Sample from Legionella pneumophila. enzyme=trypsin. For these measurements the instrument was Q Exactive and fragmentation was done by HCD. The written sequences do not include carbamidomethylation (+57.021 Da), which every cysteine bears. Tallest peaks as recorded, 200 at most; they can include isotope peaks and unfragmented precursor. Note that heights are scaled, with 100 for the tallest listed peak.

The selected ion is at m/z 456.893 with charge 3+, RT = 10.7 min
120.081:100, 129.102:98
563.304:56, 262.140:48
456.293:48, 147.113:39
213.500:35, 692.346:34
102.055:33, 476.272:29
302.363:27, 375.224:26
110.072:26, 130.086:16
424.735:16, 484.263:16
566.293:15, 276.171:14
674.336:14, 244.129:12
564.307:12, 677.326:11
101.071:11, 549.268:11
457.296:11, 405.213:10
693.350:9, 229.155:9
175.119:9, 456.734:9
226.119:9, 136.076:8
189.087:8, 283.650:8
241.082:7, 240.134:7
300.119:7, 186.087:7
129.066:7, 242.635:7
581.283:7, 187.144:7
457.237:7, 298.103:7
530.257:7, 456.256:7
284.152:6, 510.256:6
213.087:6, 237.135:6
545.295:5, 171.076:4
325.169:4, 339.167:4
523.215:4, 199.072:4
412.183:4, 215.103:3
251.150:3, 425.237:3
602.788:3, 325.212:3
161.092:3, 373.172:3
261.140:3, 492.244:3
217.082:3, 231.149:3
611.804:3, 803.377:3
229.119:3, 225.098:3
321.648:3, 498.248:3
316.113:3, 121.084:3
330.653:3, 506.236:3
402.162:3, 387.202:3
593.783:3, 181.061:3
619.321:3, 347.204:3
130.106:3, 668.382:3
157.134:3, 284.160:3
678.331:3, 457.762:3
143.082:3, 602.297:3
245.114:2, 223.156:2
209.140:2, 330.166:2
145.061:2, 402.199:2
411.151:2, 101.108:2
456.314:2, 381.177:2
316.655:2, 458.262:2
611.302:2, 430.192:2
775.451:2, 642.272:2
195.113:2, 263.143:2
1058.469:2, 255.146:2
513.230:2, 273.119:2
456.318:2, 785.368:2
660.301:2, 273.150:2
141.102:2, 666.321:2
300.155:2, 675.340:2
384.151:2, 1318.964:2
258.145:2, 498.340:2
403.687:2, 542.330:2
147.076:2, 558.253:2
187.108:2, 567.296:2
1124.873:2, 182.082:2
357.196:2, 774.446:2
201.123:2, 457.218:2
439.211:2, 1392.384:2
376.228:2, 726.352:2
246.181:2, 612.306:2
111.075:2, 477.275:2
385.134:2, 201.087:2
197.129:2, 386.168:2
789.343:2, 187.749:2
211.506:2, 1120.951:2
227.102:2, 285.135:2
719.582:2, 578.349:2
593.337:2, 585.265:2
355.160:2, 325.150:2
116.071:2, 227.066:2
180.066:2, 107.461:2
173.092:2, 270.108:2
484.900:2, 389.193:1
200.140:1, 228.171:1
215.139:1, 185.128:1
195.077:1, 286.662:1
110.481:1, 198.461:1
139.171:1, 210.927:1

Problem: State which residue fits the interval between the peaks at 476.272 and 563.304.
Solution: Subtraction gives 87.032, which matches the residue mass of serine (S) (87.032).

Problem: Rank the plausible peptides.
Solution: FKESGQESTLDK (99%)

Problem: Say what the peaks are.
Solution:
immonium Q 101.07
immonium K 101.11
immonium E 102.06
immonium F 120.08
immonium F M+1 121.08
y1-H2O 129.10
y1-NH3 130.09
y1-H2O M+1 130.11
int SG 145.06
y1 147.11
int ST-CO 161.09
int ST-H2O 171.08
int GQ 186.09
int TL-CO 187.14
int ST 189.09
int TL-H2O 197.13
int ES-H2O 199.07
int LD-CO 201.12
int TL 215.14
int ES 217.08
int LD 229.12
int KE-H2O 240.13
y2-H2O 244.13
y2-NH3 245.11
int KE 258.15
y2 262.14
y2 M+1 263.14
int SGQ 273.12
y5-H2O++ 273.15
b2 276.17
int TLD 330.17
b6-NH3++ 330.65
b6++ 339.17
y3 375.22
y3 M+1 376.23
b3-H2O 387.20
int ESGQ 402.16
int KESG 402.20
b7++ 403.69
b3 405.21
y4-H2O 458.26
y4 476.27
y4 M+1 477.28
b4 492.24
y5-H2O 545.30
b5 549.27
y5 563.30
y5 M+1 564.31
y11-H2O++ 602.30
y11++ 611.30
y11++ M+1 611.80
y11++ M+2 612.31
b6-NH3 660.30
y6-H2O 674.34
y6-H2O M+1 675.34
b6 677.33
b6 M+1 678.33
y6 692.35
y6 M+1 693.35
b7-NH3 789.34
y7-NH3 803.38

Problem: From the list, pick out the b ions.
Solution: b2, b3, b4, b5, b6 and b7.

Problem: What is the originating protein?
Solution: Alpha-L-glutamate ligase-like protein (JBJ86_11820, A0AAN5PKK7), residues 294 to 305.

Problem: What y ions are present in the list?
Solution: y1, y2, y3, y4, y5, y6 and y11.

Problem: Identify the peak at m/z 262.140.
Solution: m/z 262.140 is identified as y2, representing the last 2 residues (DK), charge 1+.